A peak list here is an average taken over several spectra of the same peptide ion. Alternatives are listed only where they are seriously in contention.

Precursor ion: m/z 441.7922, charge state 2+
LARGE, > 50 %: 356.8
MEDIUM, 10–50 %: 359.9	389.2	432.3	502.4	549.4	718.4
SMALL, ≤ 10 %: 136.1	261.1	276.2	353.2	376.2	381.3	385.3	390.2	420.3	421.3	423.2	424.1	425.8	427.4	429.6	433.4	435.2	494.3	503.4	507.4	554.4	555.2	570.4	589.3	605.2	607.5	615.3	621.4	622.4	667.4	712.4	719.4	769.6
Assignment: IGPLLLTR 0.99
Modifications: none; Molecular formula: C41H75N11O10; Bonds covered: 6 of 7; From protein: Mitochondrial 15S rRNA processing factor ppr3 (ppr3, O42955); Residues the ladder does not order: T7-R8
Ion assignments:
ion	m/z
y2 +TR	276.2
y3 +L	389.2
y4 +L	502.4
y5 +L	615.3
y6 +P	712.4
y6++	356.8
y7 +G	769.6
y7++	385.3
b4	381.3
b5 +L	494.3
b6 +L	607.5
b6-H2O	589.3
y3 isotope	390.2
y4 isotope	503.4

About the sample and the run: Sample from Schizosaccharomyces pombe. Fragmented by CID. Fragment masses are of low resolution, good to about 0.5 m/z.